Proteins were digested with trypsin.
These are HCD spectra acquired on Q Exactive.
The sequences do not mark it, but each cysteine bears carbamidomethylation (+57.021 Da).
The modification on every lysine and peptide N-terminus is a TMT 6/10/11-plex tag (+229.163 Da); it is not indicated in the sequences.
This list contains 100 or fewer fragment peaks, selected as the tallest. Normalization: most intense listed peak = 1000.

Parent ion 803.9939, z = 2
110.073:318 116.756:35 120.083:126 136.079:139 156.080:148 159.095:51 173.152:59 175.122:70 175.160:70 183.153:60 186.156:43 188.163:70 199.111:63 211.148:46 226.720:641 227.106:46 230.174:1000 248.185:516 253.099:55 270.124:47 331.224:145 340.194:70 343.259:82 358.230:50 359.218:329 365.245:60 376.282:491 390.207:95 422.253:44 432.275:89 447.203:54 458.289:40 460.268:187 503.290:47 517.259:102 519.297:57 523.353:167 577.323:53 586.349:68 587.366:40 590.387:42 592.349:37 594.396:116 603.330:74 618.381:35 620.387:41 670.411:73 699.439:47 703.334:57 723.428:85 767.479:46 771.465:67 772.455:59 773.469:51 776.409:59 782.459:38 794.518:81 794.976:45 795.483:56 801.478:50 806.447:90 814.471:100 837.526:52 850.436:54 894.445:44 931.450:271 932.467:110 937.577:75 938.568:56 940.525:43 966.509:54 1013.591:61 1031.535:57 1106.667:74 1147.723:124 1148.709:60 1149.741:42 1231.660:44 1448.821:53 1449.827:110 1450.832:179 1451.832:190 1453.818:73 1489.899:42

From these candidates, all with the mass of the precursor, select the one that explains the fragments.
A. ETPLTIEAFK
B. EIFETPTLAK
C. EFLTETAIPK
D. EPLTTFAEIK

Answer: A, ETPLTIEAFK. The number of matched b and y ions is 11 for A, 3 for B, 3 for C and 7 for D.

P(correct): 0.99
Fragment matches:
120.08,immonium F
230.17,tag ion
331.22,a1
359.22,b1
376.28,y1
432.28,a2
460.27,b2
523.35,y2
594.40,y3
670.41,b4
723.43,y4
771.47,b5
772.46,b5 isotope
773.47,b5 2nd isotope
794.98,parent-H2O++
795.48,parent-NH3++
937.58,y6
938.57,y6 isotope
1013.59,b7
1147.72,y8
1148.71,y8 isotope